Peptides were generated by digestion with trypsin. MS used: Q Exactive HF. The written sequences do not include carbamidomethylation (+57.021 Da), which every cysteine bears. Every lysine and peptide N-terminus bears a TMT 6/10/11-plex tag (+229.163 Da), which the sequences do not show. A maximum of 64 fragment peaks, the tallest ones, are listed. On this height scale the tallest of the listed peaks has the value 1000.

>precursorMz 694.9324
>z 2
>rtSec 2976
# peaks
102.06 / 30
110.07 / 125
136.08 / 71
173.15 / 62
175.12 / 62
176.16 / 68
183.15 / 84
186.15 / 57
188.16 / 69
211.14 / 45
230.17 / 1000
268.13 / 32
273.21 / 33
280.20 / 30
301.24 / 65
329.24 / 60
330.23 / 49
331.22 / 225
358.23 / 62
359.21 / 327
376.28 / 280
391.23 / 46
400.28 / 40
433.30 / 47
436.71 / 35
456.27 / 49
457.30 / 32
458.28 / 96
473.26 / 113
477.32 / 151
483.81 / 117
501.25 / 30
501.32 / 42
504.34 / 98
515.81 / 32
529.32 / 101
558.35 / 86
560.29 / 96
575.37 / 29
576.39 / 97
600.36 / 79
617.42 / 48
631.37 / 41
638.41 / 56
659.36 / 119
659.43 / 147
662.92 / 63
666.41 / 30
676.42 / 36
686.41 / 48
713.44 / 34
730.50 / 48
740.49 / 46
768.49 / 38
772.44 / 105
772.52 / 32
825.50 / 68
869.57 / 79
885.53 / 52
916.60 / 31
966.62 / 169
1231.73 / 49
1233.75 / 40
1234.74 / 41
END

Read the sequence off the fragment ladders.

Converting the precursor at m/z 694.9324 (2+) to neutral mass gives 1387.850 Da.

y ions in order from the C-terminus, measured from water plus a proton (19.018):
y1 376.28: +357.26 = K(+229.16)
y2 433.30: +57.02 = G
y3 504.34: +71.04 = A
y4 575.37: +71.03 = A
y5 676.42: +101.05 = T
The whole peptide (MH+) lies 712.44 above the last y ion, matching a gap, left open

For the b series, read from the N-terminus and start from a proton (1.007):
b1 359.21: +358.20 = E with the terminal +229.16
b2 458.28: +99.07 = V
b3 529.32: +71.04 = A
b4 600.36: +71.04 = A
b5 713.44: +113.08 = L/I
b7 885.53: +172.09 = a gap, perhaps A + T
Step from the last b ion to MH+ less water: 485.32 = a gap, perhaps K(+229.16) + Q

EVAALTAAGK, calculated mass 1387.844 Da, is the peptide that was matched. The mass differences alone cannot distinguish L from I.

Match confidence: 99%
Assignments: 102.06 = Imm-E; 230.17 = tag ion; 331.22 = a1; 359.21 = b1; 376.28 = y1; 433.30 = y2; 458.28 = b2; 501.32 = a3; 504.34 = y3; 529.32 = b3; 558.35 = y4-NH3; 575.37 = y4; 600.36 = b4; 676.42 = y5; 686.41 = precursor-NH3²⁺; 713.44 = b5; 885.53 = b7